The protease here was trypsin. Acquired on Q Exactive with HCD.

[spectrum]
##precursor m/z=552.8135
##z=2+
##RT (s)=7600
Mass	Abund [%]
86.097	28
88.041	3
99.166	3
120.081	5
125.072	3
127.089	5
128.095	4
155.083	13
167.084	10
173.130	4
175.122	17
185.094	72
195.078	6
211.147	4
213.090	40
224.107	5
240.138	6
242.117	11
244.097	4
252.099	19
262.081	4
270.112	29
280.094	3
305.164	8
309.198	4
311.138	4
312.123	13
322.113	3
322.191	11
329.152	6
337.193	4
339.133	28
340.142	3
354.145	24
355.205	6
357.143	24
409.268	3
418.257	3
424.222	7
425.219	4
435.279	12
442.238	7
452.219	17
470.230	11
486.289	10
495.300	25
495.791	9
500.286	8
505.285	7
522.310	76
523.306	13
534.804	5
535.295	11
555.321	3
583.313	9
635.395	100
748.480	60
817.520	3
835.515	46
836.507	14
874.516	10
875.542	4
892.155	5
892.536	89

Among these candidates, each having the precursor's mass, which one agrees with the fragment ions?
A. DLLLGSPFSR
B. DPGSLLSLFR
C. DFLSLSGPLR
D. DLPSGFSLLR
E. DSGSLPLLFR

Candidate B: DPGSLLSLFR.

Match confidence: high, 99%
What each peak is:
  175.122 y1
  322.191 y2
  435.279 y3
  522.310 y4
  635.395 y5
  748.480 y6
  835.515 y7
  418.257 y7 2+
  892.536 y8
  495.300 y9 2+
  213.090 b2
  270.112 b3
  357.143 b4
  470.230 b5
  583.313 b6
  305.164 y2-NH3
  505.285 y4-NH3
  309.198 y5-H2O 2+
  874.516 y8-H2O
  486.289 y9-H2O 2+
  195.078 b2-H2O
  252.099 b3-H2O
  339.133 b4-H2O
  452.219 b5-H2O
  88.041 a1
  185.094 a2
  242.117 a3
  329.152 a4
  442.238 a5
  555.321 a6
  127.089 int PG-CO
  155.083 int PG
  86.097 imm(L/I)
  120.081 imm(F)